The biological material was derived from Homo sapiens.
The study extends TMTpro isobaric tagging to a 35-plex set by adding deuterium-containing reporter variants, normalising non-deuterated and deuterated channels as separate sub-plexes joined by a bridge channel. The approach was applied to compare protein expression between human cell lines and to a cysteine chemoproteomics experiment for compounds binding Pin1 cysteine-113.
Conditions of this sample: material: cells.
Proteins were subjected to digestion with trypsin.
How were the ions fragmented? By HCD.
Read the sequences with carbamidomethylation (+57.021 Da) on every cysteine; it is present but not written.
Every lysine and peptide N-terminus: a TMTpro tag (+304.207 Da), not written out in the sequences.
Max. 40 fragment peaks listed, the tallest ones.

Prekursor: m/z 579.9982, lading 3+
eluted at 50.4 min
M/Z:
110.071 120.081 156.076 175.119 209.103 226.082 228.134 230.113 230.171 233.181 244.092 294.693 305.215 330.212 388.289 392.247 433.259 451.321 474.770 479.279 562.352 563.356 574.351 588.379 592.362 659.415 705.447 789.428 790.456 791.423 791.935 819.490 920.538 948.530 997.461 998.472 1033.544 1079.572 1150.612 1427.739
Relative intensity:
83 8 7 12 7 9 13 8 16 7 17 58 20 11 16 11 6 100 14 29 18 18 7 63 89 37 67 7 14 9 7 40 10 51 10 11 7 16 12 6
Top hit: SSLLNEMAHK
Est. probability: 99%
Alternative assignments: none
PTMs: only the fixed ones
Chemical formula: C63[13C]14H130N16[15N]4O22S
Calculated mass: 1736.9740 Da
From protein: Importin-11 (IPO11, Q9UI26)
Protein positions: 807-816
Precursor neutral mass: 1736.973 Da
Termini: one end was not made by the enzyme
Fragment assignments: 110.071 [H immonium] | 209.103 [AH internal] | 226.082 [NE-H2O internal] | 228.134 [LN internal] | 244.092 [NE internal] | 294.693 [y2++] | 305.215 [cleaved tag] | 330.212 [y3++] | 392.247 [b1] | 451.321 [y1] | 479.279 [b2] | 574.351 [b3-H2O] | 588.379 [y2] | 592.362 [b3] | 659.415 [y3] | 705.447 [b4] | 790.456 [y4] | 819.490 [b5] | 920.538 [a6] | 948.530 [b6] | 1033.544 [y6] | 1079.572 [b7] | 1150.612 [b8]